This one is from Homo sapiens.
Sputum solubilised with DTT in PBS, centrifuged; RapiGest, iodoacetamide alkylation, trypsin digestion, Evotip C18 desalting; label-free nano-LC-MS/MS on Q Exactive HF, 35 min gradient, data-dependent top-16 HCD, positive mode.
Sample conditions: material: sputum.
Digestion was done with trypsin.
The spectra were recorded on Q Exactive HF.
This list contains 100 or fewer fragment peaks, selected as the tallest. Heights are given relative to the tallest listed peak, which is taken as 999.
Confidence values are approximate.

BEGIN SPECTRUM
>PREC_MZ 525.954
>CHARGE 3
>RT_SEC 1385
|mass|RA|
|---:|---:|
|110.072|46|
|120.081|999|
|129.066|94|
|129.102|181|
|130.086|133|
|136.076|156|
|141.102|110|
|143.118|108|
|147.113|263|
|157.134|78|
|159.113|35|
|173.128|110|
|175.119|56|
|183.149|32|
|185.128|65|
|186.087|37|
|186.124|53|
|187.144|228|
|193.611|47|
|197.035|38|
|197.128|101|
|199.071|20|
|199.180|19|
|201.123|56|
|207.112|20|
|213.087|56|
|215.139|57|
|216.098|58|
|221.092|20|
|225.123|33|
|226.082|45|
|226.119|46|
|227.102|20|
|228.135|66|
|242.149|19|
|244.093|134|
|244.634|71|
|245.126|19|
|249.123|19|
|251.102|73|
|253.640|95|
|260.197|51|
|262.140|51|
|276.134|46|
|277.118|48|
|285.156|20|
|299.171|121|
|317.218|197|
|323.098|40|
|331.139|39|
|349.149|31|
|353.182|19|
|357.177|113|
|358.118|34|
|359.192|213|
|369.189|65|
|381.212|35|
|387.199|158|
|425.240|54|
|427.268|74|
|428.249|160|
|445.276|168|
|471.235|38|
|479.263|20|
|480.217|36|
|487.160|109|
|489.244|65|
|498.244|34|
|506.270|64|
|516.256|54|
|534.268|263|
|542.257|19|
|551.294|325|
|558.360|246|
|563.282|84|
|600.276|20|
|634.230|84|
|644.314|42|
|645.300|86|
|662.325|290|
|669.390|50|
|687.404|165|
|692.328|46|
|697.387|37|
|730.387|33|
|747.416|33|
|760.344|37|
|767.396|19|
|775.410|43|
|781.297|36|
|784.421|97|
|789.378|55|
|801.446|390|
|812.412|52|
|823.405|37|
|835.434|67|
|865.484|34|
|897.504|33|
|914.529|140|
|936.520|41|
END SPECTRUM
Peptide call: [Carbamidomethyl]-KGGSFQLNELQGLK (0.75) / none of these (0.25)
Neutral mass: 1574.840 Da
What each peak is:
  120.081 immonium F
  129.102 y1-H2O
  130.086 y1-NH3
  147.113 y1
  159.113 y3²⁺
  186.087 internal QG
  186.124 b1
  216.098 internal NE-CO
  226.082 internal NE-H2O
  226.119 b2-NH3
  228.135 internal LN
  242.149 internal QL
  244.093 internal NE
  260.197 y2
  276.134 internal FQ
  299.171 internal LQG
  317.218 y3
  349.149 internal GGSF
  357.177 internal LNE
  369.189 b4-H2O
  387.199 b4
  427.268 y4-H2O
  428.249 y4-NH3
  445.276 y4
  506.270 a5
  516.256 b5-H2O
  534.268 b5
  558.360 y5
  644.314 b6-H2O
  645.300 b6-NH3
  662.325 b6
  669.390 y6-H2O
  687.404 y6
  747.416 a7
  775.410 b7
  784.421 y7-NH3
  801.446 y7
  897.504 y8-NH3
  914.529 y8